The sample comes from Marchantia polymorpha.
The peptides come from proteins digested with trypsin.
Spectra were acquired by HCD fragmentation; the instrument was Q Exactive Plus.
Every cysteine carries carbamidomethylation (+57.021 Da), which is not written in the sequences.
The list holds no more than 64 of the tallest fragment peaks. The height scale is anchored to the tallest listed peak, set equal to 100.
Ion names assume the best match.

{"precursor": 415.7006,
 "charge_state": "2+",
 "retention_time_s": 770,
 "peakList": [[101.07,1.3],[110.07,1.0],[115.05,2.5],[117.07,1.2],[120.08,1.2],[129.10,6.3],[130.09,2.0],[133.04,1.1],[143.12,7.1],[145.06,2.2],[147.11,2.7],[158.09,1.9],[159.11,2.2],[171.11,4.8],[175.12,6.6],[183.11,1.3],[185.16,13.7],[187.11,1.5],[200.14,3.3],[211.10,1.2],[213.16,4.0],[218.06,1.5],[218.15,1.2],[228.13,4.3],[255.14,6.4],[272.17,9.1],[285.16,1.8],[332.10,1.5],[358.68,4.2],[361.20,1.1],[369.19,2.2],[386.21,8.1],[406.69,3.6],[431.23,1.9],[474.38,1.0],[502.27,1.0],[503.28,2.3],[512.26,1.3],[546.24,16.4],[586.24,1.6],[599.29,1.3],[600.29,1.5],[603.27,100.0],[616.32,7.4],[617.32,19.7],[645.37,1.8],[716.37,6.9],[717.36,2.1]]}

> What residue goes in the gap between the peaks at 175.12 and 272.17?
The peaks are 97.05 apart, matching proline (P) with residue mass 97.05.

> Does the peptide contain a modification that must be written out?
None.

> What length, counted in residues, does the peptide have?
A total of 8 residues.

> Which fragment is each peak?
  175.12 y1
  272.17 y2
  386.21 y3
  546.24 y4
  603.27 y5
  358.68 y6++
  115.05 b2
  228.13 b3
  285.16 b4
  158.09 y1-NH3
  255.14 y2-NH3
  369.19 y3-NH3
  586.24 y5-NH3
  200.14 a3
  406.69 parent-H2O++
  143.12 int(GI-CO)
  171.11 int(GI)
  218.06 int(GC)
  332.10 int(GCN)
  133.04 Imm-C(cam)

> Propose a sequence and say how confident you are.
GGIGCNPR (0.99)

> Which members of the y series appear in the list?
y1, y2, y3, y4, y5 and y6.

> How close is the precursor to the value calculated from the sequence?
Calculated m/z 415.7005 implies an error of +0.2 ppm.